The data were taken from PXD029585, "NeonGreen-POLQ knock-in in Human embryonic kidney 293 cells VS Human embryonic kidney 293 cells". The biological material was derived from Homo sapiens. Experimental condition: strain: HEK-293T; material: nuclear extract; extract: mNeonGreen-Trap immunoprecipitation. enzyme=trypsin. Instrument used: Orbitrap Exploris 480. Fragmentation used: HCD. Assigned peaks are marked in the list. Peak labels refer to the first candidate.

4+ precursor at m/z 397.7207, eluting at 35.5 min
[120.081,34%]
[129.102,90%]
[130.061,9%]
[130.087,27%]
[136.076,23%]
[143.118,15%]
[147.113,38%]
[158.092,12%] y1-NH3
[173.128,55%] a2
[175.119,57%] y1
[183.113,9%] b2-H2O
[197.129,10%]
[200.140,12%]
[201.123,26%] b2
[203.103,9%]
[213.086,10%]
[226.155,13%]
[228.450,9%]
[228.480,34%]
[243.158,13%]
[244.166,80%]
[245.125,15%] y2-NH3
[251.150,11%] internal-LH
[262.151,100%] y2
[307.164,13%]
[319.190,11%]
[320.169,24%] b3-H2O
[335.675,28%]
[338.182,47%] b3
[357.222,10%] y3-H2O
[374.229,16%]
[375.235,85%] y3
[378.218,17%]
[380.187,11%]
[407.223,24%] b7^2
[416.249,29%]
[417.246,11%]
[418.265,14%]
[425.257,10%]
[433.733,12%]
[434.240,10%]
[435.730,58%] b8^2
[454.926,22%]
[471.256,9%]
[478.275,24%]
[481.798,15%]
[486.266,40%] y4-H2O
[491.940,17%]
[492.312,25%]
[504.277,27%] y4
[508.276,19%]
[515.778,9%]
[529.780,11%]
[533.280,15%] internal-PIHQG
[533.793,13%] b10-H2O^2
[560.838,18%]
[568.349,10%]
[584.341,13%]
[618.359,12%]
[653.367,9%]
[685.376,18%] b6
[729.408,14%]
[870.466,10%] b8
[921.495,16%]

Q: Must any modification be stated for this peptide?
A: No.

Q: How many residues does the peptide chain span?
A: Residues: 14.

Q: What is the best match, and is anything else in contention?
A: SLHPIHQGITELSR
Match probability: 0.99
Alternative assignments: -

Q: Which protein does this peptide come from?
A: Kinetochore-associated protein DSN1 homolog (DSN1, Q9H410), residues 109 to 122.